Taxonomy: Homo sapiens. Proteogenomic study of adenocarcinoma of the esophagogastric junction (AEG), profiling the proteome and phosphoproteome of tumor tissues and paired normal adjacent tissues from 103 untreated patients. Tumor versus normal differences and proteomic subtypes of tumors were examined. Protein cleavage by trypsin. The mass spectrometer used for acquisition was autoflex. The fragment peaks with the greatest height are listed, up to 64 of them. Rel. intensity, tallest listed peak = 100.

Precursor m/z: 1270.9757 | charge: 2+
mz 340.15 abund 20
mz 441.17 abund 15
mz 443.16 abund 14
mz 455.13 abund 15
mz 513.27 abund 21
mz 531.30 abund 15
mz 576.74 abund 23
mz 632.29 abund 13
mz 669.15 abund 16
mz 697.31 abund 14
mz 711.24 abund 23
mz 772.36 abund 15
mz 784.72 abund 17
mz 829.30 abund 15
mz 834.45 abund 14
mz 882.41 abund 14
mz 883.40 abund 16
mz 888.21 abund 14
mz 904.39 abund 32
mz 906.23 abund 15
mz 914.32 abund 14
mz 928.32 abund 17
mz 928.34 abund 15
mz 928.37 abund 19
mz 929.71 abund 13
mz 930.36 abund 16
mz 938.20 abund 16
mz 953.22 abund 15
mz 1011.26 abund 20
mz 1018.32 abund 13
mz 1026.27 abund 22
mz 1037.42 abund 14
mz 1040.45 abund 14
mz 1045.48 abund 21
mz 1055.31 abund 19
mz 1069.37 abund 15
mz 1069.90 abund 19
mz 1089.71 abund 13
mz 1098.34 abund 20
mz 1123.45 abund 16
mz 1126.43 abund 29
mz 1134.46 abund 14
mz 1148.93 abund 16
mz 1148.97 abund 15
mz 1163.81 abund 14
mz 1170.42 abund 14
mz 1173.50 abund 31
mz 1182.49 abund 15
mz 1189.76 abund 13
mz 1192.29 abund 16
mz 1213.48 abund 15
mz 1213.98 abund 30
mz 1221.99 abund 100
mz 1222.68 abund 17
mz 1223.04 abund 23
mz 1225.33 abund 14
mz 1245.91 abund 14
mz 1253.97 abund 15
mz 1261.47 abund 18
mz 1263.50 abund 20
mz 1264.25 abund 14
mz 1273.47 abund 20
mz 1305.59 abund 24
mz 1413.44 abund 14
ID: S[Phospho]ASNGSKTDT[Phospho]EEEEEQQQQQK - 25% or S[Phospho]AS[Phospho]NGSKTDTEEEEEQQQQQK - 10% or S[Phospho]ASNGS[Phospho]KTDTEEEEEQQQQQK - 10% or S[Phospho]ASNGSKT[Phospho]DTEEEEEQQQQQK - 5% or anything else - 50%
The peaks do not settle the modification site.
Measured neutral mass: 2539.937 Da
Assignments for the first candidate: 531.30 y4+, 1045.48 y8+, 928.34 b9+, 513.27 y4-H2O+, 1148.93 b20-H3PO4++, 1221.99 prec-H3PO4++